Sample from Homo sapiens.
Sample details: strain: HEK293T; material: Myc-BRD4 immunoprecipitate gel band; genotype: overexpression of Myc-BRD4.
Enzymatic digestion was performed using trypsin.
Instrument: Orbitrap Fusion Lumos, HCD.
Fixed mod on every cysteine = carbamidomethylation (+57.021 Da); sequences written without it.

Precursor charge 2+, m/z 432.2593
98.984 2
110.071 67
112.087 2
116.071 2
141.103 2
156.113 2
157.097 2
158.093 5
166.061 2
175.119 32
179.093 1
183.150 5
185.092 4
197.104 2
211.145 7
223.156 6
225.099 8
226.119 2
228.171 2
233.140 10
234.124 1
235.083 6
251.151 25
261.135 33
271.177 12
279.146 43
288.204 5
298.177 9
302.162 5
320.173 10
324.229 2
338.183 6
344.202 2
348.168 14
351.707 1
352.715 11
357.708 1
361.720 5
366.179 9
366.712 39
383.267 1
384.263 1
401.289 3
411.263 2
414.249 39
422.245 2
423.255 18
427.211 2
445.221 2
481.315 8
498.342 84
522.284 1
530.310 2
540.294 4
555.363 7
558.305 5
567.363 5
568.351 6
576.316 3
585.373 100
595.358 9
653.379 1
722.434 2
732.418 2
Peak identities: 175.119 (y1+ +R), 288.204 (y2+ +I), 401.289 (y3+ +I), 498.342 (y4+ +P), 585.373 (y5+ +S), 722.434 (y6+ +H), 361.720 (y6++), 279.146 (b2+ +(+27.99)-IH), 366.179 (b3+ +S), 576.316 (b5+ +PI), 158.093 (y1-NH3+), 271.177 (y2-NH3+), 384.263 (y3-NH3+), 481.315 (y4-NH3+), 567.363 (y5-H2O+), 568.351 (y5-NH3+), 352.715 (y6-H2O++), 261.135 (b2-H2O+), 348.168 (b3-H2O+), 445.221 (b4-H2O+), 558.305 (b5-H2O+), 251.151 (a2+), 338.183 (a3+), 423.255 (parent-H2O++), 157.097 (int(SP-CO)), 183.150 (int(PI-CO)), 185.092 (int(SP)), 197.104 (int(HS-CO)), 211.145 (int(PI)), 225.099 (int(HS)), 298.177 (int(SPI)), 324.229 (int(PII)), 411.263 (int(SPII)), 110.071 (immonium H), 112.087 (immonium R-NH3)
Best hit: (+27.99)-IHSPIIR - highly likely
Molecular formula: C39H66N12O10; Bond coverage: 6 of 6; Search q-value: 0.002; Source protein: Bromodomain-containing protein 4 (BRD4, O60885); Residues: 1115-1121; Organism: Homo sapiens; Precursor neutral mass: 862.504 Da